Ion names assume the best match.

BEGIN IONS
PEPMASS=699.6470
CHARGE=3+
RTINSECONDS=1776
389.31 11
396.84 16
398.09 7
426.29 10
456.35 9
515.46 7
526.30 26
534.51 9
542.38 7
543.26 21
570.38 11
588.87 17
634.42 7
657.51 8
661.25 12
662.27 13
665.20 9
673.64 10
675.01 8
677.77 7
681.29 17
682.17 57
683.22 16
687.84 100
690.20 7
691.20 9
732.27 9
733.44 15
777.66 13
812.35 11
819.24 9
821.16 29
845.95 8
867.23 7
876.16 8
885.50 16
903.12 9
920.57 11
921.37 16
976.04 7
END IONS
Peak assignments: 389.31 = y3, 662.27 = y6, 733.44 = y7, 921.37 = y9, 570.38 = y11++, 634.42 = y12++, 885.50 = y17++, 456.35 = b5, 543.26 = b6, 588.87 = b12++, 819.24 = b17++, 976.04 = b20++, 845.95 = b18-H2O++, 903.12 = b19-H2O++, 812.35 = b9-H2O or y16-H2O++
Ranking: {"ANAAQSTADQAM(+15.99)STAN(+0.98)SANQK": "65%", "ANAAQSTADQAM(+15.99)STANSAN(+0.98)QK": "15%", "ANAAQSTADQAM(+15.99)STANSANQ(+0.98)K": "10%"}
From protein: Lipoprotein (BAE27_07900, A0A1E7YZ59)
Protein's organism: Acidithiobacillus caldus

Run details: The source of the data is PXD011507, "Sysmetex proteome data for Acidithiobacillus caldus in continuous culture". Origin (species): Acidithiobacillus caldus. Reference proteome of the acidophilic sulfur-oxidising bacterium Acidithiobacillus caldus grown axenically in continuous culture, part of a biomining project studying planktonic and biofilm cells of single and mixed acidophile cultures on chalcopyrite. Recorded for this sample: strain: DSM 8584; genome: GCF_000175575.2; setting: axenic continuous culture, 38 °C; medium: Mackintosh basal salt medium with 5 mM potassium tetrathionate, pH 2.0. The protease here was trypsin. The spectra come from LTQ Orbitrap Elite, and fragmentation was by CID. Fragment tolerance: 0.5 m/z.